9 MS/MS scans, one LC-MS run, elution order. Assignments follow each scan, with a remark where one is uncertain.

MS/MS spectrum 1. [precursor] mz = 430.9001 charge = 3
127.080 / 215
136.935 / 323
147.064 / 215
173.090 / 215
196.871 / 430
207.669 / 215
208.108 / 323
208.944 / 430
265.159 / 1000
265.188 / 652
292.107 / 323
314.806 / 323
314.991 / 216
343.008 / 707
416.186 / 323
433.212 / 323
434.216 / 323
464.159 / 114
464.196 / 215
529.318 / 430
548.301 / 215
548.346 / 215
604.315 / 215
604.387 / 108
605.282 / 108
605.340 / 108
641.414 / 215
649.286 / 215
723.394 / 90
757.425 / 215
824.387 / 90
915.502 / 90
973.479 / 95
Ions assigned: 208.108 -> y5-H2O 2+, 416.186 -> y5-NH3, 433.212 -> y5, 529.318 -> b3, 649.286 -> y7, 757.425 -> b5, 915.502 -> b7
Top candidate: (itraq4)-RIDLDTGSGGR [likely]

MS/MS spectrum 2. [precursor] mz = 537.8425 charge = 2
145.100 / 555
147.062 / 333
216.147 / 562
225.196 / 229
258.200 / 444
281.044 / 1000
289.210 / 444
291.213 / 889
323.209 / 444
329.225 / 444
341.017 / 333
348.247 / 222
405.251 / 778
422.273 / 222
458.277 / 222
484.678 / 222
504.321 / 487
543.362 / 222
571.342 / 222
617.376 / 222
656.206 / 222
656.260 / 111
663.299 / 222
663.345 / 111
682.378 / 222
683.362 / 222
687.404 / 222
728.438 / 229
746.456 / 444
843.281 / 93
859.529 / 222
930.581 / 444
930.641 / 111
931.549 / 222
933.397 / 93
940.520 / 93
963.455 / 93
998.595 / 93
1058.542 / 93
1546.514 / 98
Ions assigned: 216.147 -> b1, 291.213 -> y1, 329.225 -> b2, 405.251 -> y3, 458.277 -> b3, 504.321 -> y4, 543.362 -> a4, 571.342 -> b4, 728.438 -> y6-H2O, 746.456 -> y6, 859.529 -> y7
Top candidate: (itraq4)-AIELVGGK(itraq4) [likely]

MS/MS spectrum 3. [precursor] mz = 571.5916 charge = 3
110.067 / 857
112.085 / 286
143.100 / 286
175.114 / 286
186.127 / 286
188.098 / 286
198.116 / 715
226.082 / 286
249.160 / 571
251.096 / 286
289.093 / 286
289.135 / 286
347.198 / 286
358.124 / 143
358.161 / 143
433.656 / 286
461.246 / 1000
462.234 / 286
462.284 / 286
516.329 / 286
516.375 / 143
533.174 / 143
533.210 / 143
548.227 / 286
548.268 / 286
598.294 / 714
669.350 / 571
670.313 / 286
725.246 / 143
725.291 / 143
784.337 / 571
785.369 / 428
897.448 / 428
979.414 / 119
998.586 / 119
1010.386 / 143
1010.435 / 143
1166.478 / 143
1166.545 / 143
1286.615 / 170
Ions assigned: no assignments
Top candidate: no peptide assigned

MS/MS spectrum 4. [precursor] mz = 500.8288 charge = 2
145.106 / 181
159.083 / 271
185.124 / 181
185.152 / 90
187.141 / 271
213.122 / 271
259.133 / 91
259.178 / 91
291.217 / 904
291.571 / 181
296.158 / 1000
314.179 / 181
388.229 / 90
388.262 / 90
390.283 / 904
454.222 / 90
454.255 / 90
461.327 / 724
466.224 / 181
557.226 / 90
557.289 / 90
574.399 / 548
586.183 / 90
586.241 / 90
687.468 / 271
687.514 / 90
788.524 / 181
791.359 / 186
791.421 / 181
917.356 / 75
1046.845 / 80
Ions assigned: 213.122 -> b2, 291.217 -> y1, 296.158 -> b3-H2O, 390.283 -> y2, 461.327 -> y3, 574.399 -> y4, 788.524 -> y6
Top candidate: (ac)-AVTIIAVK(itraq4) [likely]

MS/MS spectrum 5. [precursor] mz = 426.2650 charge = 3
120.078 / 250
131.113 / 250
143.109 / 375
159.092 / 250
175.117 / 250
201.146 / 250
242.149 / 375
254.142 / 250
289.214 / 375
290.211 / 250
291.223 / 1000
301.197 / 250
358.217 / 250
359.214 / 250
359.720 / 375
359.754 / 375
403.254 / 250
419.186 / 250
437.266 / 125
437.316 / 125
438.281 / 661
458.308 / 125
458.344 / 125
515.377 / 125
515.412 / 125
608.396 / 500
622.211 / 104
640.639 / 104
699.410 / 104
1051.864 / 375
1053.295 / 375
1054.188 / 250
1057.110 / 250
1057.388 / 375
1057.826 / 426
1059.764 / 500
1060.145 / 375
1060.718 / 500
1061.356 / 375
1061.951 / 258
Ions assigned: no assignments
Top candidate: unassigned

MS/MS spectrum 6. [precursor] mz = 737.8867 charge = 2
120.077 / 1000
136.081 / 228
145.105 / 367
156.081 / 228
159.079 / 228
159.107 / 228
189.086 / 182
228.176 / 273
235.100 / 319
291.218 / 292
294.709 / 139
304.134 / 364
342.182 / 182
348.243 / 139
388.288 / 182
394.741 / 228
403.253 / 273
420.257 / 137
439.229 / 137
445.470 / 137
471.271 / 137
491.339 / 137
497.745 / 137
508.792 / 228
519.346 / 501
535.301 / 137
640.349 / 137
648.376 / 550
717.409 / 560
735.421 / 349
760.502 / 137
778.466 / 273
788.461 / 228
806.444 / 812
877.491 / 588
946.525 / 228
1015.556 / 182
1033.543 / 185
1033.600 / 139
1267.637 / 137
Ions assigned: no assignments
Top candidate: none found

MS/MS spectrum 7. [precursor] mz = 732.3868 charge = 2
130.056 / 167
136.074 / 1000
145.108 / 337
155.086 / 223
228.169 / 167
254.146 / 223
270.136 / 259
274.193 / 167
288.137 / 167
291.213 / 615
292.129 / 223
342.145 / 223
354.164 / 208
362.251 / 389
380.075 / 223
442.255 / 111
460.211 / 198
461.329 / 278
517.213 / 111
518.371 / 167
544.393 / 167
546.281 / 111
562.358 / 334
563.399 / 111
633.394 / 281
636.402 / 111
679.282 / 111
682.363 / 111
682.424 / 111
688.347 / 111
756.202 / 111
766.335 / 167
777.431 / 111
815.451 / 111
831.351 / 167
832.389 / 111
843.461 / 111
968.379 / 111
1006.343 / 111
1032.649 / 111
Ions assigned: 145.108 -> cleaved tag, 274.193 -> y1-NH3, 291.213 -> y1, 362.251 -> y2, 633.394 -> y5, 682.363 -> b5, 831.351 -> b6
Top candidate: (itraq4)-LAESHC(mmts)SAIAK(itraq4) [possible]

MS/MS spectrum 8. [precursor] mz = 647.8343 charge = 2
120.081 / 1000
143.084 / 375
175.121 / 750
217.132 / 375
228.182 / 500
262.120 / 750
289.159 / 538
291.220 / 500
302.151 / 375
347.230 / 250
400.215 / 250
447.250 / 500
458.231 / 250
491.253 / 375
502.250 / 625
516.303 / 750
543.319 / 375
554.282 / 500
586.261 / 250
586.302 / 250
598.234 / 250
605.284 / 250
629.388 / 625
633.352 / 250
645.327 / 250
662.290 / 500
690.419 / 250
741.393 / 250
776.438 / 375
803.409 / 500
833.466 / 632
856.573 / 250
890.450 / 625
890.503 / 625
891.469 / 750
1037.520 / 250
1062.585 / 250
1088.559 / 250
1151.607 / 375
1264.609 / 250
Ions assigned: 120.081 -> immonium F, 175.121 -> y1, 289.159 -> y2, 516.303 -> b3, 629.388 -> b4, 891.469 -> b6
Top candidate: (itraq4)-NTRIFDDNR [possible]

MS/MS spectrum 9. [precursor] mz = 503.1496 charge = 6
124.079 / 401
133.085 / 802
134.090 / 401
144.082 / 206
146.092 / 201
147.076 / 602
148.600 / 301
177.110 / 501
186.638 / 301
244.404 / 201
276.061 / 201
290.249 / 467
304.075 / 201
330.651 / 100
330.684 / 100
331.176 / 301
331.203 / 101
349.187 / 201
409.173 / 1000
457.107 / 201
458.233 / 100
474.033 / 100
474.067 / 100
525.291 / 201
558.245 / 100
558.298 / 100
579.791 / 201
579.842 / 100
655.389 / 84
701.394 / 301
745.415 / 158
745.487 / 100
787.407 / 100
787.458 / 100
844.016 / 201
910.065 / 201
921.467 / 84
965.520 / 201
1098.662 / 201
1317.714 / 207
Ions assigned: no assignments
Top candidate: unknown

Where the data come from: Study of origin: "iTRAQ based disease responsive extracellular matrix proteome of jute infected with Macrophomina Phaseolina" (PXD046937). Taxonomy: Corchorus olitorius. Digestion enzyme: trypsin. The instrument in this experiment was TripleTOF 6600.